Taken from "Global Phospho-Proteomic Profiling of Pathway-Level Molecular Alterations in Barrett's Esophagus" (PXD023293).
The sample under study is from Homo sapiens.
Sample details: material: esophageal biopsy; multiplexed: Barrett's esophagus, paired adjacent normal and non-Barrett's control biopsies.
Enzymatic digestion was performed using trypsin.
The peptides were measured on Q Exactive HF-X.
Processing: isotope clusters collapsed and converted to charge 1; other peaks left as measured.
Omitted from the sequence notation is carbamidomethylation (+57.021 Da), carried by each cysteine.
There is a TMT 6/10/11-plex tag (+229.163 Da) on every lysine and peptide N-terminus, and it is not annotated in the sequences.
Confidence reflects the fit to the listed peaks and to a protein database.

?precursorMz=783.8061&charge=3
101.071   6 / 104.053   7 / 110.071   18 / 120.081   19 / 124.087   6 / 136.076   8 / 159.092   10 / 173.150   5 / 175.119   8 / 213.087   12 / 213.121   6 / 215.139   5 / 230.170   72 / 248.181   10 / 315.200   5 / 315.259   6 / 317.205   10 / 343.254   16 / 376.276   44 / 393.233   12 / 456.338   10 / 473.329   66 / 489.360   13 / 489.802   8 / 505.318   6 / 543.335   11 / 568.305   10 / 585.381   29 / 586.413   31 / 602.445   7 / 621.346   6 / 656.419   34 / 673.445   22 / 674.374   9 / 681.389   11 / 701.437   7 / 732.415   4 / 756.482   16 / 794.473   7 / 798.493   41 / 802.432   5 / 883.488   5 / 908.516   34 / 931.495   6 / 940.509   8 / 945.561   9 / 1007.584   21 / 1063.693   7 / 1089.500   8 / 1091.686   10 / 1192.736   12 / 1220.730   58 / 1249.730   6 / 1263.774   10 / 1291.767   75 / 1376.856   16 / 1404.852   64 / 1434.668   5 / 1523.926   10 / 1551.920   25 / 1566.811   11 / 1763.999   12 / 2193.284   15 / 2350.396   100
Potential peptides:
- YVEKLEALFPDLPK [secure, 99%]
Mods: only the fixed ones
Calculated monoisotopic mass: 2348.3964 Da
Precursor mass error: +0.0 ppm
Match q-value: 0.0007
Protein: Exopolyphosphatase PRUNE1 (PRUNE1, Q86TP1)
Protein positions: 197-210
Organism: Homo sapiens
Measured neutral mass: 2348.396 Da
Annotated peaks:
- 1291.77: b7
- 230.17: whole tag
- 473.33: y2
- 1404.85: b8
- 1220.73: b6
- 376.28: y1
- 798.49: y5
- 586.41: y3
- 1551.92: b9
- 120.08: immonium F
- 1376.86: a8
- 213.09: internal PD
- 393.23: b1
- 1192.74: a6
- 1764.00: b11
- 1523.93: a9
- 1091.69: b5
- 1263.77: a7
- 945.56: y6
- 136.08: immonium Y
- 489.80: b4²⁺
- 1063.69: a5
- 701.44: y4
- 621.35: b3